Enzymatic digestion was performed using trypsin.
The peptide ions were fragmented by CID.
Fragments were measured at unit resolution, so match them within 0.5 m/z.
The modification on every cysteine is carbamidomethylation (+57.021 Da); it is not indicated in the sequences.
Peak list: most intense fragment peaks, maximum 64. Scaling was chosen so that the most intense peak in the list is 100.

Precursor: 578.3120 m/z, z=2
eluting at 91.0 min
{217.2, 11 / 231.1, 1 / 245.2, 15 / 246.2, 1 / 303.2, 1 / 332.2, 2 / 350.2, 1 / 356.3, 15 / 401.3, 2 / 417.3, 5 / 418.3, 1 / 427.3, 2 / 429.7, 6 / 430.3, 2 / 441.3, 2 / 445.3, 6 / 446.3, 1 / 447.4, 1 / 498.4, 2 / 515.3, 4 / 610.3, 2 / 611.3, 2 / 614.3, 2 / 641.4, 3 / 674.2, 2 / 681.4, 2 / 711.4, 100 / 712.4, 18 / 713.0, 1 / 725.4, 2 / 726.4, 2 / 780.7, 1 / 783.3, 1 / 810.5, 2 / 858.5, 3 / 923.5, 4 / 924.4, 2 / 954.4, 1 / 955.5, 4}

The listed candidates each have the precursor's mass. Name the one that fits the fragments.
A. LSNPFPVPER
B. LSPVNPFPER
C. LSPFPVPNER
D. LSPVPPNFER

Answer: C
Tally of matched b and y ions: 2 for A, 4 for B, 10 for C and 3 for D.

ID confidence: near certain
Fragment annotation:
  711.4 y6
  712.4 y6 13C
  356.3 y6 2+
  429.7 y7 2+
  445.3 b4
  417.3 a4
  515.3 y4
  955.5 y8
  641.4 b6
  858.5 y7
  446.3 b4 13C